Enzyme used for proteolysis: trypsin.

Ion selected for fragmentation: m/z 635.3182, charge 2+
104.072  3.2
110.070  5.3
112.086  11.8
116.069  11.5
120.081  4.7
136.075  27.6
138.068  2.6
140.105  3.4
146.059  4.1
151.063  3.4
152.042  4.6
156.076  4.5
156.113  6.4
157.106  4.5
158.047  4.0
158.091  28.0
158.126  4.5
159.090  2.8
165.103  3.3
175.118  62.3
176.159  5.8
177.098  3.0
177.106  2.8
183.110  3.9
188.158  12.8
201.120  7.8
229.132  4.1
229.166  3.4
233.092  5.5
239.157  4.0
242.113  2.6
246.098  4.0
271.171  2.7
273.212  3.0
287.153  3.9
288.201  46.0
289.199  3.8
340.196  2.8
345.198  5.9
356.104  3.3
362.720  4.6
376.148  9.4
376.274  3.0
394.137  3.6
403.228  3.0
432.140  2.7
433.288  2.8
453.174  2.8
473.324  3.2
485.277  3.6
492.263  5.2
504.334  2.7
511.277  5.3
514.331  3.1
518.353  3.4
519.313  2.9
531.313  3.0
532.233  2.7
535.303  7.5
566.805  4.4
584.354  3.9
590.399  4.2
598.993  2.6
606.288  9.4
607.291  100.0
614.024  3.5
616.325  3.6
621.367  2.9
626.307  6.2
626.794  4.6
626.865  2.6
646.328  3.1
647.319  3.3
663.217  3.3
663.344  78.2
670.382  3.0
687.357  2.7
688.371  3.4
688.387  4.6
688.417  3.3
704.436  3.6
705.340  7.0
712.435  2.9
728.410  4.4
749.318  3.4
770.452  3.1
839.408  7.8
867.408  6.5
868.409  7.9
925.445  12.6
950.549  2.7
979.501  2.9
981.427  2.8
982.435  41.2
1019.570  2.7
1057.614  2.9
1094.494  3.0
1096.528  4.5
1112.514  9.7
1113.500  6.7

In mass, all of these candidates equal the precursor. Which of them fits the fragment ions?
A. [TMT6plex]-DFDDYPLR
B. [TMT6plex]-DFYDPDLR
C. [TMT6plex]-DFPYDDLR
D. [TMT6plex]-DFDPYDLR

Answer: D
b and y ions matched: 8 for A, 8 for B, 8 for C and 10 for D.

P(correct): 95%
Peak identities: 175.118 y1, 288.201 y2, 403.228 y3, 663.344 y5, 925.445 y7, 345.198 b1, 492.263 b2, 607.291 b3, 867.408 b5, 982.435 b6, 157.106 y1-18, 158.091 y1-17, 271.171 y2-17, 646.328 y5-17, 839.408 a5, 626.307 parent-18^2+, 626.794 parent-17^2+, 376.148 internal DPY, 112.086 immonium R-17, 120.081 immonium F, 136.075 immonium Y